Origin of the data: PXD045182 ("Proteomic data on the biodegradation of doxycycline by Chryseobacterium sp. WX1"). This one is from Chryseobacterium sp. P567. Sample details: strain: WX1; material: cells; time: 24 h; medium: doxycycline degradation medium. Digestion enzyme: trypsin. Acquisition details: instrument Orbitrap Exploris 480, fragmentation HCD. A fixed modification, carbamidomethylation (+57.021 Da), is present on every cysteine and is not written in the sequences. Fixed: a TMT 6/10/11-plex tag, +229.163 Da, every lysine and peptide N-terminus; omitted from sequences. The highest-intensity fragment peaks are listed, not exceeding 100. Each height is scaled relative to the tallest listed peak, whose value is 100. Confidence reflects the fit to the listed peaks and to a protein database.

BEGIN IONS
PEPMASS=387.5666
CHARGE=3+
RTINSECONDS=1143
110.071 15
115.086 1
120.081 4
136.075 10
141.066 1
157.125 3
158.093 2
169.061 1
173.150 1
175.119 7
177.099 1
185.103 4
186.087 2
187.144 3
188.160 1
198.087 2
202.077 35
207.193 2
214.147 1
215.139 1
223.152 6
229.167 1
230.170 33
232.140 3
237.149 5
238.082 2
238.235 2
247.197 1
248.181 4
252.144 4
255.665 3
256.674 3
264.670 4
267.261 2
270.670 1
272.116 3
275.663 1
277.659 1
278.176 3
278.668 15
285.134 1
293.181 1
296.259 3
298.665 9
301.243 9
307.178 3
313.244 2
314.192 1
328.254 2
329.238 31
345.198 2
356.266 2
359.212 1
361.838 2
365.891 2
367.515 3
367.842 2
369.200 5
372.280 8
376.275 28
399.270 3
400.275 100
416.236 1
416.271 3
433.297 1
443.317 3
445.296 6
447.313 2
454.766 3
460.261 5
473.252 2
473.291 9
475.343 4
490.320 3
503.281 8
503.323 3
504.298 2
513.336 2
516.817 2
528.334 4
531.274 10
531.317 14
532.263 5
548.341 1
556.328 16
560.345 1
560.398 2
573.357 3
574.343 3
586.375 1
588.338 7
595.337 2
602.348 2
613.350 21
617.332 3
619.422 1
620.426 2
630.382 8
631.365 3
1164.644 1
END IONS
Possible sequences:
#1 VAMGQS[Dehydrated]K (confidence 0.90)
Modified residues: dehydration on S6; Molecular formula: C45[13C]8H91N11[15N]2O13S; Theoretical neutral mass: 1159.6789 Da; Error: -0.8 ppm; Cleavages seen: 6 of 6; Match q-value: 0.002; Precursor neutral mass: 1159.678 Da; Residues whose order the peaks leave open: none
Peaks accounted for: 158.093 [internal GQ-28], 186.087 [internal GQ], 198.087 [internal QS[Dehydrated]], 214.147 [y2-18(2+)], 223.152 [y2(2+)], 230.170 [whole tag], 278.176 [y3-18(2+)], 278.668 [y3-17(2+)], 301.243 [a1], 307.178 [y4-17(2+)], 329.238 [b1], 372.280 [a2], 376.275 [y1], 400.275 [b2], 445.296 [y2], 503.323 [a3], 531.317 [b3], 556.328 [y3-17], 560.345 [a4], 573.357 [y3], 588.338 [b4], 613.350 [y4-17], 630.382 [y4]